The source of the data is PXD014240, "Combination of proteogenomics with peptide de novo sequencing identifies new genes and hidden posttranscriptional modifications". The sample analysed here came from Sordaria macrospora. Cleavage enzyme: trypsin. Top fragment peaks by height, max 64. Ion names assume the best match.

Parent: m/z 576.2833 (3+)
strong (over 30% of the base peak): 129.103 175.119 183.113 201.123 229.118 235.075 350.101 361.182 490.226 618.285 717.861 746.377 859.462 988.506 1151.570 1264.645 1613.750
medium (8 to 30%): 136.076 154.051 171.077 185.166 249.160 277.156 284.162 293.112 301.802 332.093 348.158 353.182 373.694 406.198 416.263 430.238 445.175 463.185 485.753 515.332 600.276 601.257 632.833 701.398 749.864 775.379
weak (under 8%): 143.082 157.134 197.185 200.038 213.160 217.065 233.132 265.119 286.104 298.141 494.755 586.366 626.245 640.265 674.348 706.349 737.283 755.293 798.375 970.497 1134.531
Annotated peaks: immonium Y (136.08), y1 (175.12), a2 (201.12), SM[Oxidation]-18 internal (217.07), b2 (229.12), SM[Oxidation] internal (235.08), LY-28 internal (249.16), YE-28 internal (265.12), LY internal (277.16), YE internal (293.11), b3-18 (298.14), DSM[Oxidation]-18 internal (332.09), SM[Oxidation]L internal (348.16), DSM[Oxidation] internal (350.10), y3 (361.18), y6(2+) (373.69), LYE internal (406.20), y7(2+) (430.24), b4-18 (445.18), b4 (463.19), y8-18(2+) (485.75), y4 (490.23), y8(2+) (494.76), y5-18 (600.28), y5-17 (601.26), y5 (618.29), y10(2+) (632.83), y11-64(2+) (674.35), y11(2+) (706.35), y12-64(2+) (717.86), y6 (746.38), y12(2+) (749.86), y13-18(2+) (798.38), y7 (859.46), y8-18 (970.50), y8 (988.51), y9 (1151.57), y10 (1264.65), y13 (1613.75)
What it could be: {"LDSM[Oxidation]LYEIKQEADR": "99%"}
Modifications: oxidation on M4; Explained intensity: 81%; Bonds covered: 12 of 13; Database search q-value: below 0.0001; Source protein: DNA ligase (SMACR_00082, A0A8S8ZKB7); Residues: 693-706; Species: Sordaria macrospora
Likely co-fragmented peptide: IVLEHC[Carbamidomethyl]TTADAVAAVR (3+, m/z 575.97): b2 (213.16), y4 (416.26), y5 (515.33), y6 (586.37), y7 (701.40)